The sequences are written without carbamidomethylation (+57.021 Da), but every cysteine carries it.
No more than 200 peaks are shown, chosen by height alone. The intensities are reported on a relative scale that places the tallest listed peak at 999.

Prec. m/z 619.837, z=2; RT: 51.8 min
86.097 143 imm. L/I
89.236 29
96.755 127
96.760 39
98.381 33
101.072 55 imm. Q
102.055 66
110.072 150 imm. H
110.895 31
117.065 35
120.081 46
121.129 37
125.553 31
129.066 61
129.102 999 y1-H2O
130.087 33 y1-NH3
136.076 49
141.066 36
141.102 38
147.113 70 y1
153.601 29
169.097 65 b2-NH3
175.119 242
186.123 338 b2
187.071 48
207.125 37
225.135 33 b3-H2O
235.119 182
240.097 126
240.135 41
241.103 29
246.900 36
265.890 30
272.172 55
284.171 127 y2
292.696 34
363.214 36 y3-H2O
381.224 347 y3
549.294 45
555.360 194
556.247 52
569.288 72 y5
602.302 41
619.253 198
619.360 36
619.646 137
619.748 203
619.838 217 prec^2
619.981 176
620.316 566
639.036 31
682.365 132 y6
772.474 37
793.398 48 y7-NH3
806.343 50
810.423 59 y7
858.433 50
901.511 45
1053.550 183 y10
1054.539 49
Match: GKGSVQLGMPHK, probability 99%
Formula: C53H91N17O15S | Monoisotopic mass: 1237.6601 Da | Matched intensity: 47% | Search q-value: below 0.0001 | Observed mass: 1237.659 Da | Residues whose order the peaks leave open: G1-K2, G3-V5, G8-M9

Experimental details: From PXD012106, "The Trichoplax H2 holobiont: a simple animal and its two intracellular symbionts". Biological source: Trichoplax sp. H2. Sample conditions: material: whole animals. Protein cleavage by trypsin. Instrument = Q Exactive; fragmentation = HCD.